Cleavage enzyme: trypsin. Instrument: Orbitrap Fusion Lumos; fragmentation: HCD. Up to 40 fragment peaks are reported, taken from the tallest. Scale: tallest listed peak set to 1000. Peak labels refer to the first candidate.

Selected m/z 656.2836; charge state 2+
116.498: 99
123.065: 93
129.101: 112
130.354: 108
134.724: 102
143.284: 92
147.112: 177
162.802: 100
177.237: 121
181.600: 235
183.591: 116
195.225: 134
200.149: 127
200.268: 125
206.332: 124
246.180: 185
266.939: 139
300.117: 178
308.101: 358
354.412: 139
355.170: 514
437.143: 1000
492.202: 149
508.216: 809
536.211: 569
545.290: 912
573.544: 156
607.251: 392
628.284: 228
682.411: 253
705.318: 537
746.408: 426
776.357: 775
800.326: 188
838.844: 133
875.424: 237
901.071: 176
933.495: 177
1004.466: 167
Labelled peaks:
129.101 y1-H2O
147.112 y1
246.180 y2
300.117 int(PSD)
308.101 b2
437.143 b3
508.216 a4
536.211 b4
545.290 y5
607.251 b5
705.318 y6
776.357 y7
875.424 y8
1004.466 y9
Top hit: RC[Trioxidation]EVAC[Carbamidomethyl]PSDVK - 85%
Backbone bonds with an ion: 7 of 10